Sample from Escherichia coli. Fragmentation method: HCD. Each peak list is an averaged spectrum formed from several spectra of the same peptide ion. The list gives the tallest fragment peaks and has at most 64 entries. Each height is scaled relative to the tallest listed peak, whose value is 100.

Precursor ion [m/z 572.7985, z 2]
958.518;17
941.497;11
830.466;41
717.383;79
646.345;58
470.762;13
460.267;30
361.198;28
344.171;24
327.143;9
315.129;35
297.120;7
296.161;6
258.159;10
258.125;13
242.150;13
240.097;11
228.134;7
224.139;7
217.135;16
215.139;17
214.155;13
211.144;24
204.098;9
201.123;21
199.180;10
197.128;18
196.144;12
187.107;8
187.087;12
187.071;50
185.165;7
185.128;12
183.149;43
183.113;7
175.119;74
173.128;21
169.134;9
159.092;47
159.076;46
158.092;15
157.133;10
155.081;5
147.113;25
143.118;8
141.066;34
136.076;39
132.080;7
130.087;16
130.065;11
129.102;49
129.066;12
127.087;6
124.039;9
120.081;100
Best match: GEQLAWVWR
Confidence: near certain
Modified residues: none; Elemental formula: C54H77N15O13; Share of listed intensity explained: 50%; From protein: Endonuclease V (nfi, P68739); Protein's organism: Escherichia coli; Stretches of unproven order: G1-E2
Peak assignments: 175.119 is y1, 361.198 is y2, 460.267 is y3, 646.345 is y4, 717.383 is y5, 830.466 is y6, 958.518 is y7, 187.071 is b2, 315.129 is b3, 158.092 is y1-NH3, 344.171 is y2-NH3, 941.497 is y7-NH3, 297.120 is b3-H2O, 159.076 is a2, 157.133 is internal LA-CO, 185.128 is internal LA, 214.155 is internal QL-CO, 242.150 is internal QL, 258.125 is internal AW, 159.092 is Imm-W